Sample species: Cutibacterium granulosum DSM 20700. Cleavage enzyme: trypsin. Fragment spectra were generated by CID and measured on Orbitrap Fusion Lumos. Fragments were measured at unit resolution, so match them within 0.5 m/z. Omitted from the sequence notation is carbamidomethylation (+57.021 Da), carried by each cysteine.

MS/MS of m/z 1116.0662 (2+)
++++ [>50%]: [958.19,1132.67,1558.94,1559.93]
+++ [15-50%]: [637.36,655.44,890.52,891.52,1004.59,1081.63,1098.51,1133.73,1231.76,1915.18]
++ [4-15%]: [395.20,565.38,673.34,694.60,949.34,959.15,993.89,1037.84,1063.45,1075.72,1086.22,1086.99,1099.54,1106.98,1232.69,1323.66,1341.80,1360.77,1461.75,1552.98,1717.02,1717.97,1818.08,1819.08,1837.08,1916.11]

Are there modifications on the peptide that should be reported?
No, nothing to report.

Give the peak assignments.
- 395.20: y(3)
- 565.38: y(5)
- 694.60: y(6)
- 890.52: y(8)
- 1004.59: y(9)
- 1075.72: y(10)
- 1132.67: y(11)
- 1231.76: y(12)
- 1360.77: y(13)
- 1461.75: y(14)
- 1558.94: y(15)
- 1717.02: y(17)
- 1818.08: y(18)
- 1915.18: y(19)
- 958.19: y(19)^2
- 993.89: y(20)^2
- 673.34: b(8)
- 1341.80: b(15)
- 1837.08: b(20)
- 949.34: y(19)-18^2
- 655.44: b(8)-18
- 1081.63: b(12)-18
- 1323.66: b(15)-18
- 1106.98: precursor-18^2
- 891.52: y(8) M+1
- 1133.73: y(11) M+1
- 1232.69: y(12) M+1
- 1559.93: y(15) M+1
- 1717.97: y(17) M+1
- 1819.08: y(18) M+1
- 1916.11: y(19) M+1

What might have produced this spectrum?
- GSTAPTGTPTEVGANPVEGITFK (secure, 99%)

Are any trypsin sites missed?
No missed sites.